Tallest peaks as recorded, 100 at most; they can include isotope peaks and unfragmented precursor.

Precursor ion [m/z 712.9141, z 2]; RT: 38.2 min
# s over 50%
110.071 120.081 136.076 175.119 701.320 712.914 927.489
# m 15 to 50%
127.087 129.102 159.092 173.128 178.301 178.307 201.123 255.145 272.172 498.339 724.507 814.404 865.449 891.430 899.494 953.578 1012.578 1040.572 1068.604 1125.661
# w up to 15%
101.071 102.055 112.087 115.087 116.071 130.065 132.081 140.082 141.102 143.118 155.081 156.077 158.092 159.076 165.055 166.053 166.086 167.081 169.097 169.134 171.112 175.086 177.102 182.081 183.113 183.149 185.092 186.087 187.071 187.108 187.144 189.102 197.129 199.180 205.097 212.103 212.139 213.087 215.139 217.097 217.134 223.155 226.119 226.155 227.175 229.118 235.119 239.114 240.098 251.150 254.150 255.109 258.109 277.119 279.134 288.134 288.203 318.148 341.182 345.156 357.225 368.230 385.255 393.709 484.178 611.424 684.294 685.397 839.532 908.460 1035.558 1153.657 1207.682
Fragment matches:
112.087  R-NH3 immonium
158.092  y1-NH3
173.128  a2
175.119  y1
183.113  b2-H2O
201.123  b2
255.145  y2-NH3
272.172  y2
357.225  b3
368.230  y3-NH3
385.255  y3
498.339  y4
611.424  y5
684.294  b6-NH3
701.320  b6
712.914  p 2+
724.507  y6
814.404  b7
839.532  y7
899.494  a8
927.489  b8
953.578  y8
1012.578  a9
1040.572  b9
1068.604  y9
1125.661  a10
1153.657  b10
1207.682  y10-NH3
Best hit: SLRDNDLIILPR (99%)
PTMs: none | Elemental formula: C62H109N19O19 | Precursor error: -0.7 ppm | Protein match: Disease resistance R13L4/SHOC-2-like LRR domain-containing protein (O3P69_011113, A0AAW0SU11) | Location: 164-175 | Taxon: Scylla paramamosain | Peptide ends: one end was not made by the enzyme | Residues the ladder does not order: S1-L2

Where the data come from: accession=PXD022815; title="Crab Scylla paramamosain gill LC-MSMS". Taxon: Scylla paramamosain. Digestion protease: trypsin. Spectra were recorded on Orbitrap Fusion Lumos using HCD fragmentation.